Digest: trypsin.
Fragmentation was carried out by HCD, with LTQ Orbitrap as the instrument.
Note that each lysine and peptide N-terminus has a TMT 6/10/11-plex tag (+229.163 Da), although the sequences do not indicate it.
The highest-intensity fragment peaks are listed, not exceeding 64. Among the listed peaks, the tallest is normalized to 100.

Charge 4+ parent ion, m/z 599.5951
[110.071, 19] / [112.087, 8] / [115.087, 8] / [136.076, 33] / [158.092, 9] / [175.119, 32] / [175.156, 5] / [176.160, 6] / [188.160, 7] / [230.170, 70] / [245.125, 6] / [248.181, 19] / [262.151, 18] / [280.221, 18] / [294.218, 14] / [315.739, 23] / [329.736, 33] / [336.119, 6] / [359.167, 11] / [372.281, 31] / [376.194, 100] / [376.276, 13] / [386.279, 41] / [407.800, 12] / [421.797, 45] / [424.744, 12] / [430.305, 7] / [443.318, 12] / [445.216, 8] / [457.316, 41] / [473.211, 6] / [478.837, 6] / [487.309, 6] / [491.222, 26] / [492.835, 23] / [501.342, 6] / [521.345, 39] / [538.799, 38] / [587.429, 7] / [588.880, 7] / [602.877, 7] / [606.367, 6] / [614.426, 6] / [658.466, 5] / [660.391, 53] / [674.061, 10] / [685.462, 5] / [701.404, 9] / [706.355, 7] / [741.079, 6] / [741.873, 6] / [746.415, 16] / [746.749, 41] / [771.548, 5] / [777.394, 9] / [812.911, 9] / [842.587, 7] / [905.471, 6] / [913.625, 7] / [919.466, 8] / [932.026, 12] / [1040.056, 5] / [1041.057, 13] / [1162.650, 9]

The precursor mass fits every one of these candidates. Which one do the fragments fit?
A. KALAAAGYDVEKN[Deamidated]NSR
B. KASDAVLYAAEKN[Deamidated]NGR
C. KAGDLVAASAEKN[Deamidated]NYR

The peptide is KALAAAGYDVEKN[Deamidated]NSR (A).

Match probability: 98%
Peak labels: imm R-NH3 (112.087); imm Y (136.076); y1-NH3 (158.092); y1 (175.119); intact tag (230.170); y2-NH3 (245.125); y2 (262.151); b1²⁺ (294.218); b2²⁺ (329.736); internal-GYD (336.119); y3-NH3 (359.167); y3 (376.194); b3²⁺ (386.279); b4²⁺ (421.797); y5²⁺ (424.744); b5²⁺ (457.316); y4-H2O (473.211); internal-EK (487.309); y4 (491.222); b6²⁺ (492.835); b7²⁺ (521.345); y7²⁺ (538.799); b1 (587.429); b8²⁺ (602.877); b2 (658.466); b9²⁺ (660.391); b13³⁺ (674.061); internal-DVEK (701.404); y10²⁺ (706.355); y11²⁺ (741.873); b3 (771.548); y12²⁺ (777.394); y13²⁺ (812.911); b4 (842.587); b5 (913.625)